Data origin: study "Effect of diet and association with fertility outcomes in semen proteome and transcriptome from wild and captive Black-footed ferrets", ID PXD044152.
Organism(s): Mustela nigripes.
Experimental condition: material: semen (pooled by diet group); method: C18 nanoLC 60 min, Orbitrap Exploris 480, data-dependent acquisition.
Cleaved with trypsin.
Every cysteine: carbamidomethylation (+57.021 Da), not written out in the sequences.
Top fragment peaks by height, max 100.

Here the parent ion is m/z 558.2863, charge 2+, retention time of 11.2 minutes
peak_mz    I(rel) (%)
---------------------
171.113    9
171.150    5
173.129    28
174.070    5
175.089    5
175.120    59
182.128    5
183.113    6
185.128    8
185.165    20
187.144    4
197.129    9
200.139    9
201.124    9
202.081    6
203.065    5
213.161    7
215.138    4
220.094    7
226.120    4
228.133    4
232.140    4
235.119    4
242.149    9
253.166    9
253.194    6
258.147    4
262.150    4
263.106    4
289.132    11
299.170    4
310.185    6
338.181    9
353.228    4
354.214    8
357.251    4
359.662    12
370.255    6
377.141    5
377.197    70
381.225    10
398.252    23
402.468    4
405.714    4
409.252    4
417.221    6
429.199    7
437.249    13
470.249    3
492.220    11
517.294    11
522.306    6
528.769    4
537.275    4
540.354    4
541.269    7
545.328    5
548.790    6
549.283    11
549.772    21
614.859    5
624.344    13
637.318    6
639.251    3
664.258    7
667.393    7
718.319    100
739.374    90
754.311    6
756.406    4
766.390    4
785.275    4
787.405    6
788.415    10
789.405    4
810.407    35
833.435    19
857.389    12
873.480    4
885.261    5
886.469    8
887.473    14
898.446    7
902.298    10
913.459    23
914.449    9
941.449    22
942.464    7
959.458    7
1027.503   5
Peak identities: {"175.120": "y1", "377.197": "y3", "492.220": "y4", "718.319": "y6", "359.662": "y6++", "242.149": "b3", "398.252": "b4", "624.344": "b6", "739.374": "b7", "810.407": "b8", "405.714": "b8++", "941.449": "b9", "289.132": "y2-NH3", "857.389": "y7-NH3", "429.199": "y7-NH3++", "1027.503": "y9-NH3", "381.225": "b4-NH3", "370.255": "a4", "913.459": "a9", "549.283": "precursor-H2O++", "549.772": "precursor-NH3++", "171.113": "int. GL"}
Leading candidate: AGLRPEDAMR (near certain, 99%)
PTMs: none | Molecular formula: C45H78N16O15S | Calculated mass: 1114.5553 Da | Precursor error: +2.4 ppm | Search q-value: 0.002 | Specificity: one end was not made by the enzyme